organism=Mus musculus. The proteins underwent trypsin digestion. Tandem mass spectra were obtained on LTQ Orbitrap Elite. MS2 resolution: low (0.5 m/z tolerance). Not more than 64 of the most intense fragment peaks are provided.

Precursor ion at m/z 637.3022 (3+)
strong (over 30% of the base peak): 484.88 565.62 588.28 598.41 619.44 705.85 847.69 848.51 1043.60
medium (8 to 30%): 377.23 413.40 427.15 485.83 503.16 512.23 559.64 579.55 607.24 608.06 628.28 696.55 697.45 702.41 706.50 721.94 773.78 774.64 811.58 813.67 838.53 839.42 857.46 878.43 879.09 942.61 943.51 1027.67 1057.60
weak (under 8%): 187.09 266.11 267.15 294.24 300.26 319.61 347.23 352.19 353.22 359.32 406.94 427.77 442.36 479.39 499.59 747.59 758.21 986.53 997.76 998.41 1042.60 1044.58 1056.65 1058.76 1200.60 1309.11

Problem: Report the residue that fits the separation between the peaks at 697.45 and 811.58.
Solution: The gap equals 114.13 and corresponds to asparagine (N), which has a residue mass of 114.04.

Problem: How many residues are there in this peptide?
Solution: It has 16 residues.

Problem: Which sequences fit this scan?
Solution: SEFK[Label:13C(6)15N(2)]SEHDMNVNSLEK[Label:13C(6)15N(2)]
Conf.: confident, 99%

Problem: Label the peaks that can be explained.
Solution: 847.69 = y14 2+, 565.62 = y14 3+, 484.88 = b8 2+, 705.85 = y12 2+, 598.41 = y5, 838.53 = y14-H2O 2+, 607.24 = b10 2+, 811.58 = y7, 697.45 = y6, 773.78 = y13 2+, 942.61 = y8, 1057.60 = y9, 878.43 = b15 2+, 427.15 = b7 2+, 294.24 = b5 2+, 1058.76 = y9 isotope

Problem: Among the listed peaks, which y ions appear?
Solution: y5, y6, y7, y8, y9, y12, y13 and y14.

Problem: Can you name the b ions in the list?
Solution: b5, b7, b8, b10 and b15.

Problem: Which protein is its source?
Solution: Microtubule-actin cross-linking factor 1, isoforms 1/2/3/4 (Macf1, Q9QXZ0), residues 2206 to 2221.

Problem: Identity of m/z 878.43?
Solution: The annotation at m/z 878.43 is b15 2+, which stands for the first 15 residues (SEFKSEHDMNVNSLE), charge 2+.